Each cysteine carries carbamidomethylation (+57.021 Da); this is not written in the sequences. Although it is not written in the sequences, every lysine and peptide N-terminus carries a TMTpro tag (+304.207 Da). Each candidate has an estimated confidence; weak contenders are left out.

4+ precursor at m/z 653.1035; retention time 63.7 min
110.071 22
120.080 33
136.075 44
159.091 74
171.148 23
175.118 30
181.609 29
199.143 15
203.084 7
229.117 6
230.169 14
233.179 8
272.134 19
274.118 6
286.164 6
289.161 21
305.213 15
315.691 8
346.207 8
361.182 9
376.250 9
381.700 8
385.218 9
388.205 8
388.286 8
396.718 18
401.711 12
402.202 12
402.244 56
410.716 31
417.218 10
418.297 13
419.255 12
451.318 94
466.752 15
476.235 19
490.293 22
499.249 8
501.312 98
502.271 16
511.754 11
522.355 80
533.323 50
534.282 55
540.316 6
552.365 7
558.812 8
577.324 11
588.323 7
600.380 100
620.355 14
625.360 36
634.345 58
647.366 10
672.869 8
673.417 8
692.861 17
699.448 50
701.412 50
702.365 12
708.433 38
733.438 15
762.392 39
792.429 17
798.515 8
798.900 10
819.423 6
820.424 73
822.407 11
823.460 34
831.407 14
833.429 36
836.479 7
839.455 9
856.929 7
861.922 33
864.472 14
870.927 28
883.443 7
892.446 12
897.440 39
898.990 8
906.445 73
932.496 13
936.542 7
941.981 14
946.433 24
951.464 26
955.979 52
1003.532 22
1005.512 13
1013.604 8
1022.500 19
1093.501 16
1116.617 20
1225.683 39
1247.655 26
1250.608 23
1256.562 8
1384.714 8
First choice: NDLDAVALMHPDGSAVVVVLNR
Certainty: 99%
Elemental formula: C107[13C]7H190N30[15N]2O35S
Explained intensity: 44%
Backbone bonds with an ion: 19 of 21
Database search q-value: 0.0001
Stretches of unproven order: P11-D12, G13-S14
Fragment assignments:
110.071	immonium H
171.148	VV-CO internal
175.118	y1
199.143	VV internal
229.117	DL internal
272.134	y2-NH3
289.161	y2
305.213	cleaved tag
385.218	y3-NH3
402.244	y3
419.255	b1
501.312	y4
534.282	b2
600.380	y5
647.366	b3
672.869	y13-H2O²⁺
692.861	b10²⁺
699.448	y6
762.392	b4
798.515	y7
798.900	b12²⁺
833.429	b5
839.455	y16²⁺
861.922	b14-H2O²⁺
870.927	b14²⁺
897.440	b15-H2O²⁺
906.445	b15²⁺
932.496	b6
955.979	b16²⁺
1003.532	b7
1005.512	b17²⁺
1013.604	y10
1116.617	b8
1225.683	y12
1247.655	b9
1384.714	b10

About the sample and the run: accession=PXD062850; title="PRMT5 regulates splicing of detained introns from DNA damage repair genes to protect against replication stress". The material is from Homo sapiens. Experimental condition: material: Merkel cell carcinoma cells. The proteins had been digested by trypsin. Measured on Orbitrap Eclipse (HCD).